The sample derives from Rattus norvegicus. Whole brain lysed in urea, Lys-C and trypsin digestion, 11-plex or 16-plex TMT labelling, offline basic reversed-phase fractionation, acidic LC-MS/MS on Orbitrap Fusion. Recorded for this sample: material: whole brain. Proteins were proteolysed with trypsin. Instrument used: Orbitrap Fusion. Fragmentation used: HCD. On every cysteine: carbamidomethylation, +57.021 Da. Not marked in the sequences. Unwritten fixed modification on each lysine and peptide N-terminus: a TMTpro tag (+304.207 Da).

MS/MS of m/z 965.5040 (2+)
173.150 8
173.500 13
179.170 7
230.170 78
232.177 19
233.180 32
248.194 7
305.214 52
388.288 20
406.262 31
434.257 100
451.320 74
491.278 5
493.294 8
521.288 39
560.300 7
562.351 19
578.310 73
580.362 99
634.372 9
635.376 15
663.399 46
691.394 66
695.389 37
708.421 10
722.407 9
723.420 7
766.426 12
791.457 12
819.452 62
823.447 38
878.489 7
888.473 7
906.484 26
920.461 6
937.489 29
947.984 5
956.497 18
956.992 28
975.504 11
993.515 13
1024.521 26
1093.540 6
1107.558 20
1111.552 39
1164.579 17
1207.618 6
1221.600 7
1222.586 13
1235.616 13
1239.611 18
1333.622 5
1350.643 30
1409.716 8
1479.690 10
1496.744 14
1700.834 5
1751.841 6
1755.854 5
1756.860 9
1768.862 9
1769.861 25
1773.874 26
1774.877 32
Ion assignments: [(451.320, "y1 +K"), (580.362, "y2 +E"), (695.389, "y3 +D"), (766.426, "y4 +A"), (823.447, "y5 +G"), (937.489, "y6 +N"), (1024.521, "y7 +S"), (1111.552, "y8 +S"), (1239.611, "y9 +Q"), (1409.716, "y11 +GI"), (1496.744, "y12 +S"), (434.257, "b1 +E"), (521.288, "b2 +S"), (578.310, "b3 +G"), (691.394, "b4 +I"), (819.452, "b5 +Q"), (906.484, "b6 +S"), (993.515, "b7 +S"), (1107.558, "b8 +N"), (1164.579, "b9 +G"), (1235.616, "b10 +A"), (1350.643, "b11 +D"), (1479.690, "b12 +E"), (562.351, "y2-H2O"), (920.461, "y6-NH3"), (1093.540, "y8-H2O"), (1221.600, "y9-H2O"), (1222.586, "y9-NH3"), (560.300, "b3-H2O"), (888.473, "b6-H2O"), (975.504, "b7-H2O"), (1333.622, "b11-NH3"), (406.262, "a1"), (493.294, "a2"), (663.399, "a4"), (791.457, "a5"), (878.489, "a6"), (1207.618, "a10"), (956.497, "precursor-H2O++"), (956.992, "precursor-NH3++"), (305.214, "intact tag")]
Possible peptides:
* ESGIQSSNGADEK [99%]
Modifications: only the fixed ones; Calculated mass: 1928.9936 Da; Mass error: -0.1 ppm; Intensity explained: 76%; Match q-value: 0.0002; Protein match: Zinc transporter ZIP12 (Slc39a12, A0ABK0LAK9); Position in protein: 190-202; Stretches of unproven order: none